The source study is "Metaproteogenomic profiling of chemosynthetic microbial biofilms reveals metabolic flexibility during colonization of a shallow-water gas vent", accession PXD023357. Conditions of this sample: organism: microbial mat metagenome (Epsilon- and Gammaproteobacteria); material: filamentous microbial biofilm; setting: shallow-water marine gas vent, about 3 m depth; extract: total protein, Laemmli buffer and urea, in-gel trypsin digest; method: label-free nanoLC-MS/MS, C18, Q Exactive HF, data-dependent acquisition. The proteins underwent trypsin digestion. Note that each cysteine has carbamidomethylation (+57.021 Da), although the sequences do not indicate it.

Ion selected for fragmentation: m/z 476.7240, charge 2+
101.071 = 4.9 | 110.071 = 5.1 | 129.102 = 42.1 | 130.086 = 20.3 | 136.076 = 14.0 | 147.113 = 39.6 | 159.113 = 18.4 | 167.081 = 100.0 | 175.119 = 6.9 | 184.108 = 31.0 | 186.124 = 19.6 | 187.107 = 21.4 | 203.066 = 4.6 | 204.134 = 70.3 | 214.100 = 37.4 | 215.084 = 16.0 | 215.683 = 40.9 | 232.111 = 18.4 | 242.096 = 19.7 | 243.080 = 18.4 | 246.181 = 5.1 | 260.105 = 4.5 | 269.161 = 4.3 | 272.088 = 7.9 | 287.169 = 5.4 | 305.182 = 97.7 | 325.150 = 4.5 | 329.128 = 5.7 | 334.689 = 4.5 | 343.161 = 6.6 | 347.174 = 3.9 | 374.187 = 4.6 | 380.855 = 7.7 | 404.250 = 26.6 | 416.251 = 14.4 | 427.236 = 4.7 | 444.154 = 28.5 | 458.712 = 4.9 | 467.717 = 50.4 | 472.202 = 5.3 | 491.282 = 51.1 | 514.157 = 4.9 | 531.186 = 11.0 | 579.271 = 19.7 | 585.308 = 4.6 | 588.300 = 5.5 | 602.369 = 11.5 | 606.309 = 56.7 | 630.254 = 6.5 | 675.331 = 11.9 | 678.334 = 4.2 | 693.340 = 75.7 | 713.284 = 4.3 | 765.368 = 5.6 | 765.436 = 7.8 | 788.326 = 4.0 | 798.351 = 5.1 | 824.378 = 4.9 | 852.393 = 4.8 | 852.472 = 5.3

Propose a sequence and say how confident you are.
- QMSN(deam)SVTGK | 99%

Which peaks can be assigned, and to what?
a1+ = 101.071, y1-H2O+ = 129.102, y1-NH3+ = 130.086, y1+ = 147.113, y2-H2O+ = 186.124, y2-NH3+ = 187.107, internal SN(deam) = 203.066, y2+ = 204.134, a2+ = 232.111, b2-H2O+ = 242.096, b2-NH3+ = 243.080, b2+ = 260.105, y3-H2O+ = 287.169, y3+ = 305.182, b3-H2O+ = 329.128, y7++ = 347.174, y4+ = 404.250, b4-H2O+ = 444.154, prec-H2O++ = 467.717, y5+ = 491.282, b5-H2O+ = 531.186, y6-H2O+ = 588.300, y6+ = 606.309, b6-H2O+ = 630.254, y7-H2O+ = 675.331, y7+ = 693.340, b8-H2O+ = 788.326, y8+ = 824.378

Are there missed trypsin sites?
No, none.

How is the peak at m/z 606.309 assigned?
For m/z 606.309, the assignment is y6+: the last 6 residues (NSVTGK), charge 1+.